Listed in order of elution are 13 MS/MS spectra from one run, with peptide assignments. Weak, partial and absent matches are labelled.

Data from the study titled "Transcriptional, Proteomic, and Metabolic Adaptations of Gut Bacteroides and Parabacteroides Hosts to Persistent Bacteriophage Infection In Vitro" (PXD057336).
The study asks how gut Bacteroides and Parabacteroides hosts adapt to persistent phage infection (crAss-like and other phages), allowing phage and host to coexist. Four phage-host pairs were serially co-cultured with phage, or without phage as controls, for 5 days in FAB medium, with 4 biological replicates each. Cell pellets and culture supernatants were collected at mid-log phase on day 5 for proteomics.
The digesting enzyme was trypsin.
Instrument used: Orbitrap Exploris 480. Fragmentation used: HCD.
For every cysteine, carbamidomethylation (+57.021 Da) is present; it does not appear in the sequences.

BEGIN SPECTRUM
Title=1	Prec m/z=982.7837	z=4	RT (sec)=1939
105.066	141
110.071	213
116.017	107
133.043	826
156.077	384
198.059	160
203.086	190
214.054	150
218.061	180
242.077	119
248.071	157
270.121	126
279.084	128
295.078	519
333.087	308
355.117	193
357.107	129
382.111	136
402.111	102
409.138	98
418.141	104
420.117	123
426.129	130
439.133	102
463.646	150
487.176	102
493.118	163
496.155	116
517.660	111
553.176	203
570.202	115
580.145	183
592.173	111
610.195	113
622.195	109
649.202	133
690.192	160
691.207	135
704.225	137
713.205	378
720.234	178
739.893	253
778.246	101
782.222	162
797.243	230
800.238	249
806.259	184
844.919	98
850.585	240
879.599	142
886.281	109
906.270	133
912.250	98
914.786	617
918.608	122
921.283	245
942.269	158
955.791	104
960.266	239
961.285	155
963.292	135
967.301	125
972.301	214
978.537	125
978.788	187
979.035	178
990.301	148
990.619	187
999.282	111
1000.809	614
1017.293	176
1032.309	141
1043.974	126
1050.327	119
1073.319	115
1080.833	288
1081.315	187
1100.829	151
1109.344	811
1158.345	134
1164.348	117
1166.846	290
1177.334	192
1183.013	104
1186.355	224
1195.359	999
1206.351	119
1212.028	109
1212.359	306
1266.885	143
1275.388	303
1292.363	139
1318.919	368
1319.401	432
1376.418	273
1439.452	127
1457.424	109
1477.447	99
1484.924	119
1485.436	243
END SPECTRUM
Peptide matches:
1. M[+15.9949]M[+15.9949]SGGGCSCGCDSCGDGCGDGCGDHDHEGCGCGCNH (confidence 99%)
PTMs: oxidation on M1 and oxidation on M2; Bonds covered: 28 of 35; Precursor neutral mass: 3927.106 Da; Residues whose order the peaks leave open: G23-D24, H25-H27, G29-C30, G31-C32, G33-C34
Peaks accounted for:
ion	m/z
H immonium	110.071
C(cam) immonium	133.043
y1	156.077
internal GC	218.061
internal CS	248.071
y2	270.121
b2	295.078
internal GCD	333.087
b3	382.111
internal GCDS	420.117
b4	439.133
y4	487.176
internal CGCD	493.118
b5	496.155
b6	553.176
y16^3	610.195
y6	704.225
b7	713.205
y12^2	720.234
y20^3	739.893
y21^3	778.246
b8-H2O	782.222
y22^3	797.243
b8	800.238
y14^2	806.259
y23^3	850.585
y24^3	879.599
y15^2	886.281
y16-NH3^2	906.270
y16^2	914.786
y8	921.283
b9-H2O	942.269
b9	960.266
y17-H2O^2	963.292
y17^2	972.301
prec-NH3^4	978.537
prec-NH3^4 13C	978.788
prec-NH3^4 13C2	979.035
y27^3	990.301
b10-H2O	999.282
y18^2	1000.809
b10	1017.293
y9-H2O	1032.309
y9	1050.327
y19^2	1080.833
y20-NH3^2	1100.829
y20^2	1109.344
y21-NH3^2	1158.345
y21^2	1166.846
b11	1177.334
y33^3	1183.013
y22-H2O^2	1186.355
y22^2	1195.359
y34^3	1212.028
y34^3 13C	1212.359
y23-NH3^2	1266.885
y23^2	1275.388
b12	1292.363
y25^2	1376.418
y12	1439.452
y27^2	1484.924
y27^2 13C	1485.436

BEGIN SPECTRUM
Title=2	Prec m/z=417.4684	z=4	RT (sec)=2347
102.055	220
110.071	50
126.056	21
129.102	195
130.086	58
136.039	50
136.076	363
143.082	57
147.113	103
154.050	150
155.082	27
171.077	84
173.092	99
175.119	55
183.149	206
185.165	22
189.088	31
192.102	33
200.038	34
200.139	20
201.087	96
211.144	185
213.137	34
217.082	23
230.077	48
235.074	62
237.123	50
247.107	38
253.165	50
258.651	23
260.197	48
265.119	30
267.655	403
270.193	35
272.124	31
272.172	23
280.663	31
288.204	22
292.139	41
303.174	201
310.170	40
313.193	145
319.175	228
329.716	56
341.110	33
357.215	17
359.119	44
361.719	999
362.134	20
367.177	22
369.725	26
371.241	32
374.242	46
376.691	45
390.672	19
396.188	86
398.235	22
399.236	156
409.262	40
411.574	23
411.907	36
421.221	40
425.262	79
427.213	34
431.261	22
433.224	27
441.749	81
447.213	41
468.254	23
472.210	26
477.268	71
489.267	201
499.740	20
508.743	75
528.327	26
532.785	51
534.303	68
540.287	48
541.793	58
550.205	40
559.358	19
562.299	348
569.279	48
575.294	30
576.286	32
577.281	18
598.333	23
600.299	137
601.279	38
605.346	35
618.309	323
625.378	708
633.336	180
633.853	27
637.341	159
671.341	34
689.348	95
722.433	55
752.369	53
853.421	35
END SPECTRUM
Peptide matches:
1. AEAEALEASGHNLKAR (confidence 90%)
PTMs: none; Bonds covered: 10 of 15; Precursor neutral mass: 1665.844 Da; Residues whose order the peaks leave open: A1-E2, H11-A15
Peaks accounted for:
ion	m/z
E immonium	102.055
H immonium	110.071
a2	173.092
y1	175.119
b2	201.087
b3	272.124
y6^2	369.725
y7^2	398.235
y8^2	441.749
y9-H2O^2	468.254
b5	472.210
y9^2	477.268
y10-H2O^2	532.785
y10^2	541.793
y11^2	598.333
y12^2	633.853
Probable co-eluting peptide: SM[+15.9949]YTDPDHLR (3+), giving b2 235.074, y2 288.204, y3 425.262, y4 540.287, y5 637.341, y6 752.369, y7 853.421

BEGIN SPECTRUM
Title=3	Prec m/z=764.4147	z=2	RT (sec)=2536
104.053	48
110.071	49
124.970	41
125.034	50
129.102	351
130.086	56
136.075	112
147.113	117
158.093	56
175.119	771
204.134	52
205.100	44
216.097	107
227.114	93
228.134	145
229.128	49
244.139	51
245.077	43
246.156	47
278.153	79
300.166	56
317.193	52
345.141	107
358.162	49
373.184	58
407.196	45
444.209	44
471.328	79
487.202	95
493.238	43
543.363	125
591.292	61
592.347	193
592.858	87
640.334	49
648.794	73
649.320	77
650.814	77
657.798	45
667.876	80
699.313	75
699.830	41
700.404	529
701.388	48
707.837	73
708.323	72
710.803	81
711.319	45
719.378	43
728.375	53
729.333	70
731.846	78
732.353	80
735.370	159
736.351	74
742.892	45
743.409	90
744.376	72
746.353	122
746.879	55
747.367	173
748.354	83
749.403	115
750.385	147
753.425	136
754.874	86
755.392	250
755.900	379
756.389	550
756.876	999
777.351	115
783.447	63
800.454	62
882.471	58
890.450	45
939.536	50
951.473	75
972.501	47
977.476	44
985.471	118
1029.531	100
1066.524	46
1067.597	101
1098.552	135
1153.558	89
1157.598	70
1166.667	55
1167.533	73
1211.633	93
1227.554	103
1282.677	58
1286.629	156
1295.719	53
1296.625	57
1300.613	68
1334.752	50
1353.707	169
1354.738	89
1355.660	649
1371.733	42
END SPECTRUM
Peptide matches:
1. SQEVQRQEILAAR (confidence 99%)
PTMs: none; Bonds covered: 9 of 12; Precursor neutral mass: 1526.815 Da; Residues whose order the peaks leave open: S1-Q2, Q5-R6, Q7-E8
Peaks accounted for:
ion	m/z
y1-NH3	158.093
y1	175.119
b2	216.097
y2-NH3	229.128
y2	246.156
y3-NH3	300.166
y3	317.193
b3	345.141
b4	444.209
b8^2	493.238
y5	543.363
y10^2	592.347
b6	728.375
prec-NH3^2	755.900
y7	800.454
y8-NH3	939.536
b8	985.471
y9-NH3	1067.597
b9	1098.552
y10-NH3	1166.667
b10	1211.633
b11	1282.677
y11-NH3	1295.719
b12	1353.707
Probable co-eluting peptide: SREQFELSSYKR (2+), giving b2 244.139, b3 373.184, y6 753.425, b6 777.351, y7 882.471, y8 1029.531, y9 1157.598, y10 1286.629, b11 1355.660

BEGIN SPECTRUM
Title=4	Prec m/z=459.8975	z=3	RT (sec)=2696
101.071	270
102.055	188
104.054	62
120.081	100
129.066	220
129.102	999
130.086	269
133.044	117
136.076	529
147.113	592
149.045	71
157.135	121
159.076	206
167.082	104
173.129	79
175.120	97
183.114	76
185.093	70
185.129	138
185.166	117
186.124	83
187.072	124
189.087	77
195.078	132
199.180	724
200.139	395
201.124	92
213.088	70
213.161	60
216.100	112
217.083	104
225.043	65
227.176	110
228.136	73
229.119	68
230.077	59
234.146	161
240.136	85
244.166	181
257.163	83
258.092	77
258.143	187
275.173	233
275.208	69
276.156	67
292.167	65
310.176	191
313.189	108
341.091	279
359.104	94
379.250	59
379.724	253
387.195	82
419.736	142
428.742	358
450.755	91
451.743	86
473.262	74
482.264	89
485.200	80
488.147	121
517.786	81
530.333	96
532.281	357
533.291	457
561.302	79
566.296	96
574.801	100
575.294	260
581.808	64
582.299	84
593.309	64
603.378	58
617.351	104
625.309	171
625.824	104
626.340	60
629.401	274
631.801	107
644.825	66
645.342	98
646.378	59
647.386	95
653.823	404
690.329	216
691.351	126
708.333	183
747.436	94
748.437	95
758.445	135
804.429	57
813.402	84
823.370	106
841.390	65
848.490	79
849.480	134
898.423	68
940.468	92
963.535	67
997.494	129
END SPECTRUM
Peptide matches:
1. AGSGDRYVYVYK (confidence 90%)
PTMs: none; Bonds covered: 5 of 11; Precursor neutral mass: 1376.671 Da; Residues whose order the peaks leave open: G4-V10
Peaks accounted for:
ion	m/z
a2	101.071
b2	129.066
y1-H2O	129.102
y1-NH3	130.086
Y immonium	136.076
y1	147.113
b3	216.100
y2-H2O	292.167
y2	310.176
y10^2	625.309
y11-H2O^2	644.825
y11^2	653.823

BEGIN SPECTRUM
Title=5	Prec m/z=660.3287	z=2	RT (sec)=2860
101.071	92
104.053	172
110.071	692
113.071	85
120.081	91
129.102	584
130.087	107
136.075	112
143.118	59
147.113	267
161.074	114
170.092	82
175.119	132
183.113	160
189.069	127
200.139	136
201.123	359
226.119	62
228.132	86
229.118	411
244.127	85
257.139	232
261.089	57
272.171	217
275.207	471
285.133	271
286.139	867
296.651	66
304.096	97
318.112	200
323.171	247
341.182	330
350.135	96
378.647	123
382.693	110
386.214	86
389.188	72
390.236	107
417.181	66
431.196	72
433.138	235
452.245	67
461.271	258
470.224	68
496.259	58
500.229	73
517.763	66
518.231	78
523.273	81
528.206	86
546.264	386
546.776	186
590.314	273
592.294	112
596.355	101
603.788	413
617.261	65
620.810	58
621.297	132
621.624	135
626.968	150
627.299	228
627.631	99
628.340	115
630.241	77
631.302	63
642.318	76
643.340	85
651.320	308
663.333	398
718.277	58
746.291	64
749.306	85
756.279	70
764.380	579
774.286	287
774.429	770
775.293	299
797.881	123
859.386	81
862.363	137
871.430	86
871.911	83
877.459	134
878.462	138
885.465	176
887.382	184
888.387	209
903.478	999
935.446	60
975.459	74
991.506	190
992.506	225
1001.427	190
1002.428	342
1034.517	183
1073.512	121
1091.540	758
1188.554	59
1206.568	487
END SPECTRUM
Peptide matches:
1. LDGMEIAEADKK (confidence 99%)
PTMs: none; Bonds covered: 10 of 11; Precursor neutral mass: 1318.643 Da; Residues whose order the peaks leave open: I6-A7
Peaks accounted for:
ion	m/z
M immonium	104.053
y1-H2O	129.102
y1-NH3	130.087
y1	147.113
internal GM-CO	161.074
internal GM	189.069
a2	201.123
b2	229.118
internal DK	244.127
internal ME	261.089
y2	275.207
b3	286.139
internal DGM	304.096
internal GME	318.112
a4	389.188
y3	390.236
b4	417.181
internal GMEI	431.196
internal DGME	433.138
y8^2	452.245
y4	461.271
y9^2	517.763
y5	590.314
y11^2	603.788
y6-H2O	643.340
prec-H2O^2	651.320
y7	774.429
b8	859.386
y8-H2O	885.465
y8	903.478
y9	1034.517
y10	1091.540
y11-H2O	1188.554
y11	1206.568

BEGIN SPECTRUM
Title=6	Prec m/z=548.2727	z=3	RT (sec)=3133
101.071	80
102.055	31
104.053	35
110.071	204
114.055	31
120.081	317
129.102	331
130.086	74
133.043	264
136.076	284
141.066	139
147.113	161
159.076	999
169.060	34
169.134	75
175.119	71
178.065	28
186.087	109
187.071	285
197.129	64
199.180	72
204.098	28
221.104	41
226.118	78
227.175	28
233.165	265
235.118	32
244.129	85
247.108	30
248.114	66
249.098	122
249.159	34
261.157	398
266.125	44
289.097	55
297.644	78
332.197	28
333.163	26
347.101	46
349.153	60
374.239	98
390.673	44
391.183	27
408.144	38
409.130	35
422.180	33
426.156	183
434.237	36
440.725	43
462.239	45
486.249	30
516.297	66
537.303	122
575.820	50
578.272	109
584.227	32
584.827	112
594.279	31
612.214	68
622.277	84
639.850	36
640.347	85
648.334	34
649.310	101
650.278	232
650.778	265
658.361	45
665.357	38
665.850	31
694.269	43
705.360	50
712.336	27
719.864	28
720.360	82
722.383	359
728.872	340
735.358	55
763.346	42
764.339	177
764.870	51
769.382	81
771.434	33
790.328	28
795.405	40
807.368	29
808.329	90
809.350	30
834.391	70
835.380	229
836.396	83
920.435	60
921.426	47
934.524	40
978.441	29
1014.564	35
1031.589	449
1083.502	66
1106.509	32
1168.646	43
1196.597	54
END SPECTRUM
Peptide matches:
1. DACQHPVIGQYINK (confidence 99%)
PTMs: only the fixed ones; Bonds covered: 11 of 13; Precursor neutral mass: 1641.796 Da; Residues whose order the peaks leave open: D1-A2, V7-I8
Peaks accounted for:
ion	m/z
Q immonium	101.071
H immonium	110.071
y1-H2O	129.102
y1-NH3	130.086
C(cam) immonium	133.043
Y immonium	136.076
y1	147.113
a2	159.076
b2-H2O	169.060
internal PV-CO	169.134
internal GQ	186.087
b2	187.071
internal PV	197.129
internal HP	235.118
y2-NH3	244.129
y2	261.157
internal QH	266.125
internal CQ	289.097
b3	347.101
internal GQY	349.153
y3	374.239
internal CQH	426.156
y12^3	486.249
y9^2	516.297
y4	537.303
a5	584.227
y10^2	584.827
b5	612.214
y11-NH3^2	640.347
y5-NH3	648.334
y5	665.357
y6-NH3	705.360
y12-NH3^2	720.360
y6	722.383
y12^2	728.872
b7-H2O	790.328
b8	921.426
y8	934.524
b9	978.441
y9-NH3	1014.564
y9	1031.589
b10	1106.509
y10	1168.646

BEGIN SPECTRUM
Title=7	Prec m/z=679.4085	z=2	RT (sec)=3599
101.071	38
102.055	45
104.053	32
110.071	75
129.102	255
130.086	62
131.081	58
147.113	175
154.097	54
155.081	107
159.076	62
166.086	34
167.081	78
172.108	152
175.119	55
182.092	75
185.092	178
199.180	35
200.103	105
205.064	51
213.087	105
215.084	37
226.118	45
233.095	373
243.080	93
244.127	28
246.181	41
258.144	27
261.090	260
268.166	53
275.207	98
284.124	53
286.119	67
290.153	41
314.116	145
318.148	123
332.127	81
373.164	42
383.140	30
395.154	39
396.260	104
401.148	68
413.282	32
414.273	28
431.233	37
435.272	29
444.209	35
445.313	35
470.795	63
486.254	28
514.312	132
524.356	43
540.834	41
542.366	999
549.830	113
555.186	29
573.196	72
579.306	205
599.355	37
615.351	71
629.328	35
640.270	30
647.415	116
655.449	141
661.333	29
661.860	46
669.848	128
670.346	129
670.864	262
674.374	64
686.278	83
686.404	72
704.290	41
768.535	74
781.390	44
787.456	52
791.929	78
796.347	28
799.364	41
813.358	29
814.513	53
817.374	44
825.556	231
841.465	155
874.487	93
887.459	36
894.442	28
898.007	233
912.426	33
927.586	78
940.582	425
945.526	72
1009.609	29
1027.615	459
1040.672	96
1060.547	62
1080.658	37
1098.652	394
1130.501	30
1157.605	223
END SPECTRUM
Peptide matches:
1. M[+15.9949]GIIIKPLVTEK (confidence 80%)
2. M[+15.9949]GIIIKPIVTEK (confidence 10%)
The I/L forms fit the peaks equally well.
Precursor neutral mass: 1356.802 Da
Peaks accounted for, assuming the first:
ion	m/z
E immonium	102.055
M immonium	104.053
y1-H2O	129.102
y1-NH3	130.086
y1	147.113
b2	205.064
y2-H2O	258.144
a3	290.153
b3	318.148
b4	431.233
prec-CH4SO^2	647.415
y6	686.404
y8	927.586
y9	1040.672
Probable co-eluting peptide: QAPDASLEEAVVK (2+), giving b2 200.103, y2 246.181, y6 674.374, y7 787.456, y8 874.487, y9 945.526, y10 1060.547, y11 1157.605

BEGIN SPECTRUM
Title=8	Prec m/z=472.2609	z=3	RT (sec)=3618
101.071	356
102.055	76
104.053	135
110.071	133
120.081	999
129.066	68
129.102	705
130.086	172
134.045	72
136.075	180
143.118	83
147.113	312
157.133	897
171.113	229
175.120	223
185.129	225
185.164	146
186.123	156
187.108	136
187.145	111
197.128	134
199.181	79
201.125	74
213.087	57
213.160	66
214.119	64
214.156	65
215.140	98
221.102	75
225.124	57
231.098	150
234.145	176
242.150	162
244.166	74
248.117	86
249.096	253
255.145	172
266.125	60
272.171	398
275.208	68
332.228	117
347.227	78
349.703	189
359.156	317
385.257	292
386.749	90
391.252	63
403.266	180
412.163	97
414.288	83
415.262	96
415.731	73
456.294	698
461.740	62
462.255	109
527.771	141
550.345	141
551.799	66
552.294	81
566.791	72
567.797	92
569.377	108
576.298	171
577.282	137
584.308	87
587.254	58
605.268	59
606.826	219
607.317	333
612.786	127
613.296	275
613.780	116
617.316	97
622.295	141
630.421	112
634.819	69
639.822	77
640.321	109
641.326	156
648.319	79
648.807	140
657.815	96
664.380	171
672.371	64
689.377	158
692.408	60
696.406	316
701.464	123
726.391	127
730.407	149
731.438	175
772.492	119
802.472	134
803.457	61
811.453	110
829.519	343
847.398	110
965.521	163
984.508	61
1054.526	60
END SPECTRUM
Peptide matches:
1. AIQHYLLNDLSK (confidence 99%)
PTMs: none; Bonds covered: 11 of 11; Precursor neutral mass: 1413.761 Da; Residues whose order the peaks leave open: none
Peaks accounted for:
ion	m/z
Q immonium	101.071
H immonium	110.071
y1-H2O	129.102
y1-NH3	130.086
Y immonium	136.075
y1	147.113
a2	157.133
b2	185.129
y2	234.145
y3	347.227
y4	462.255
y9^2	551.799
y5	576.298
y10-H2O^2	606.826
y10-NH3^2	607.317
y11^2	672.371
y6	689.377
b6	726.391
y7	802.472
y8	965.521
Probable co-eluting peptide: M[+15.9949]TIDQFNFAGKK (3+), giving y2 275.208, y3 332.228, y4 403.266, y6 664.380, y9 1054.526

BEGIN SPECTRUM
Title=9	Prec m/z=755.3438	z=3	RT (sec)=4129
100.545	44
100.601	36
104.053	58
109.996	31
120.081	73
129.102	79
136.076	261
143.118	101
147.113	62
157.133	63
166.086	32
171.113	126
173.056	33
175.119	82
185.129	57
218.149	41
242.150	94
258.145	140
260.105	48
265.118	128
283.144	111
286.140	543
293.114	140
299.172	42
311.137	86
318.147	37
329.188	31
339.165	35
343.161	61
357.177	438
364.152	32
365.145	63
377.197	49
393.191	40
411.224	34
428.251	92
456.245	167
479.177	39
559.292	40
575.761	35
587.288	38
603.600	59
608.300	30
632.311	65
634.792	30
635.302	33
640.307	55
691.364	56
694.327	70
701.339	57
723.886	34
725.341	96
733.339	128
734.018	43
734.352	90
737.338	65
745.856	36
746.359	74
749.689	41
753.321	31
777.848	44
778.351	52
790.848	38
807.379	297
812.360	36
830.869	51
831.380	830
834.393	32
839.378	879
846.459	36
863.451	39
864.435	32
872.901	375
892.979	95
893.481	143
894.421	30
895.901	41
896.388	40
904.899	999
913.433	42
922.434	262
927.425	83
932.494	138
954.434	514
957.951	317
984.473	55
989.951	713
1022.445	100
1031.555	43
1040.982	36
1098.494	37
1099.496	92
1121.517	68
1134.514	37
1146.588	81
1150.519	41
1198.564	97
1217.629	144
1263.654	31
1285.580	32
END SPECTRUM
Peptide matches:
1. DGIAVMPDADRGAELTGSDM[+15.9949]AR (confidence 90%)
PTMs: oxidation on M20; Bonds covered: 12 of 21; Precursor neutral mass: 2263.010 Da; Residues whose order the peaks leave open: D1-G2, A9-D10, R11-A13, E14-L15, T16-D19, M20-A21
Peaks accounted for:
ion	m/z
M immonium	104.053
internal GI-CO	143.118
internal IA-CO	157.133
internal GI	171.113
b2	173.056
y1	175.119
internal IA	185.129
internal GIA	242.150
a3	258.145
b3	286.140
b4-H2O	339.165
b4	357.177
y3	393.191
a5	428.251
b5	456.245
a6	559.292
b6	587.288
b13^2	635.302
y12^2	640.307
y14-CH4SO^2	701.339
y14^2	733.339
prec-CH4SO^3	734.018
prec-CH4SO^3 13C	734.352
y7	753.321
y15^2	790.848
y16-CH4SO^2	807.379
y16-NH3^2	830.869
y16^2	839.378
y17-CH4SO^2	872.901
y17-H2O^2	895.901
y17-NH3^2	896.388
y17^2	904.899
y18-CH4SO^2	922.434
b19-H2O^2	927.425
y18^2	954.434
y19-CH4SO^2	957.951
y19^2	989.951

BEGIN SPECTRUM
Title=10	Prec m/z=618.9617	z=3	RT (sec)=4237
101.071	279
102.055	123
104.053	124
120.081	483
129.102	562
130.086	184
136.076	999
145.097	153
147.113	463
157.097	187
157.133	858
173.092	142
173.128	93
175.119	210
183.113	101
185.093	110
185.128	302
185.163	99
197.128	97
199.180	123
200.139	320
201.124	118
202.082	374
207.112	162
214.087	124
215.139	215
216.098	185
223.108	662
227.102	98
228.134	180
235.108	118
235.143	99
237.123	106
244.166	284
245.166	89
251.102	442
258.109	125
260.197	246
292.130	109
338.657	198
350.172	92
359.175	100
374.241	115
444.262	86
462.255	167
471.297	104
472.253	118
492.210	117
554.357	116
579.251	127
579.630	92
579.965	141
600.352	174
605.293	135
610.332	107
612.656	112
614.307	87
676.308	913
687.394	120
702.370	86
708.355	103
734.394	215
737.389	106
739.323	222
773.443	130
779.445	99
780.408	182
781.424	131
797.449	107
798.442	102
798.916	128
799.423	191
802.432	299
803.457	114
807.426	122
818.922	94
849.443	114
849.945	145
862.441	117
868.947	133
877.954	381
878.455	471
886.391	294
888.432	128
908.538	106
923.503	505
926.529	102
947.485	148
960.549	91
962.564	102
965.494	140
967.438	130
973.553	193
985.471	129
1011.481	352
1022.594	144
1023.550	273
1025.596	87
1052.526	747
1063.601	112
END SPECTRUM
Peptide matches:
1. AYEQIPSVYQPGMTDR (confidence 90%)
PTMs: none; Bonds covered: 7 of 15; Precursor neutral mass: 1853.863 Da; Residues whose order the peaks leave open: A1-Y2, E3-Q4, P6-V8, Y9-Q10, G12-D15
Peaks accounted for:
ion	m/z
Q immonium	101.071
E immonium	102.055
M immonium	104.053
Y immonium	136.076
y1	175.119
a2	207.112
b2	235.108
y6^2	338.657
b4	492.210
y5	579.251
b5	605.293
y6	676.308
y8	967.438

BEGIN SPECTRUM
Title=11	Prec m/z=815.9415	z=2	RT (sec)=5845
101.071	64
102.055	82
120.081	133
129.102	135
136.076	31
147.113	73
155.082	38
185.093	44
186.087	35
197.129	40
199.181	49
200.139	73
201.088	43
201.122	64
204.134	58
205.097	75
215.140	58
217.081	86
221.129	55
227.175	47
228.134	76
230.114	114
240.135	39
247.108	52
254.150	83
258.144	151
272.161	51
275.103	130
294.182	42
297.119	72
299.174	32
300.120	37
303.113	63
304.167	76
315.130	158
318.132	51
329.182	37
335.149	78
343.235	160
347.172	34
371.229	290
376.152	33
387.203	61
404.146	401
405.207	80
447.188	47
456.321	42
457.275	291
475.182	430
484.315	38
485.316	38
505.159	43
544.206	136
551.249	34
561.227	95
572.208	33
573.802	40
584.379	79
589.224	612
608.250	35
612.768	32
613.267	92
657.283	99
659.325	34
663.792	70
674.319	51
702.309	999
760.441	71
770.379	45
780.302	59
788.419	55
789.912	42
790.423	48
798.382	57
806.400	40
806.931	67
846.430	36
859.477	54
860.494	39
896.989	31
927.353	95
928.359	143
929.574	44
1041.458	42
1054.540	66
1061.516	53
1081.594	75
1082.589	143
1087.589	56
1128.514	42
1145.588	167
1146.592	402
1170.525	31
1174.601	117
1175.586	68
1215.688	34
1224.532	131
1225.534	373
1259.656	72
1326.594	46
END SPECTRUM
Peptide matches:
1. MGNLKDLASMIPGVGK (confidence 90%)
PTMs: none; Bonds covered: 9 of 15; Precursor neutral mass: 1629.868 Da; Residues whose order the peaks leave open: M1-N3, A8-M10, P12-V14
Peaks accounted for:
ion	m/z
y1-H2O	129.102
y1	147.113
y2	204.134
b3	303.113
y5	457.275
b6	659.325
prec-H2O^2	806.931
y9	859.477
b10	1061.516
y11	1087.589
b11	1174.601
y12	1215.688
Probable co-eluting peptide: ITGVIPVDLAVEQM[+15.9949]K (2+), giving b2 215.140, b3 272.161, b4 371.229, b5 484.315, y4 551.249, y10 1145.588

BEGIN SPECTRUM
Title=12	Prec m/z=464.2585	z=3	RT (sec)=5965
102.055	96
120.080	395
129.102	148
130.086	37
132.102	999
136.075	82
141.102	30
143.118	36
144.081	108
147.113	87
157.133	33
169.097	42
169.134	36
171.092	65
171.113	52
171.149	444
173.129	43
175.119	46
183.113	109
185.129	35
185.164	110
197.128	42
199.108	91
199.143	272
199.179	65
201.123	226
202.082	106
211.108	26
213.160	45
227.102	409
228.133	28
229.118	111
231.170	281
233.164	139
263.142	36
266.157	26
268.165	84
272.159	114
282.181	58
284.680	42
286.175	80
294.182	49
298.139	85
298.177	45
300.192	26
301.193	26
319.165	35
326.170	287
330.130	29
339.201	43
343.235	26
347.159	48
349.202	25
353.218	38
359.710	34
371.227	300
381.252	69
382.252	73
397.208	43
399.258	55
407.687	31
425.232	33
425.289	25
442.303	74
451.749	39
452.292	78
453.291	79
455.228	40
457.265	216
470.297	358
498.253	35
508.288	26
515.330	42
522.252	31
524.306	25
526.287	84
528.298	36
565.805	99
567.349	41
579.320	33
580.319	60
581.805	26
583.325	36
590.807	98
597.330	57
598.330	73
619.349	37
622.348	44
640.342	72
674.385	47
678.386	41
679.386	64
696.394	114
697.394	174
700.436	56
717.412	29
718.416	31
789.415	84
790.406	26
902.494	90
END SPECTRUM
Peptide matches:
1. FLDILDELREK (confidence 90%)
PTMs: none; Bonds covered: 7 of 10; Precursor neutral mass: 1389.754 Da; Residues whose order the peaks leave open: E7-E10
Peaks accounted for:
ion	m/z
E immonium	102.055
F immonium	120.080
y1-H2O	129.102
y1-NH3	130.086
y1	147.113
a2	233.164
y7^2	451.749
y8^2	508.288
y9^2	565.805
y10^2	622.348
y5	674.385
y6	789.415
y7	902.494
Probable co-eluting peptide: VVSLAPEVL (2+), giving y1 132.102, b2 199.143, y2 231.170, b3 286.175, b4 399.258, y4 457.265, b5 470.297, b6 567.349, b7 696.394

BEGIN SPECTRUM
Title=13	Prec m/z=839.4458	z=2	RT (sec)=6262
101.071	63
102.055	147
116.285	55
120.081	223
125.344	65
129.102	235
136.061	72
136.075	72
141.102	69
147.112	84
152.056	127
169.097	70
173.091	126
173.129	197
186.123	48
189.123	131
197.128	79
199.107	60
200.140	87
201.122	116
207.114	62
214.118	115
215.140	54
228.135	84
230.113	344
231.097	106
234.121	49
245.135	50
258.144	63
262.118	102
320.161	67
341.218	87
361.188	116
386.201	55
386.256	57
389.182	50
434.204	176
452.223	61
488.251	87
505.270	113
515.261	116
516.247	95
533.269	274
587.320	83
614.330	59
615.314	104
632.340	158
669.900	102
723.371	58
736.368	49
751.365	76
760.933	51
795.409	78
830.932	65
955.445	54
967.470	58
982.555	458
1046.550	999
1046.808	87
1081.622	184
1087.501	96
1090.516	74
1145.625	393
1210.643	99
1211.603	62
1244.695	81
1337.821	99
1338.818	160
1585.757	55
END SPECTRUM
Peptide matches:
1. TAFNVVPVVAEVTGM[+15.9949]K (confidence 99%)
PTMs: oxidation on M15; Bonds covered: 8 of 15; Precursor neutral mass: 1676.877 Da; Residues whose order the peaks leave open: T1-A2, P7-V9, A10-V12, T13-M15
Peaks accounted for:
ion	m/z
E immonium	102.055
F immonium	120.081
y1-H2O	129.102
y1	147.112
b2	173.091
internal VTG	258.144
b3	320.161
internal FNV	361.188
b4	434.204
y4	452.223
b5-H2O	515.261
b5-NH3	516.247
b5	533.269
b6-H2O	614.330
b6-NH3	615.314
b6	632.340
y7	751.365
prec-NH3^2	830.932
y10-CH4SO	982.555
y10	1046.550
y11-CH4SO	1081.622
y11	1145.625
y12	1244.695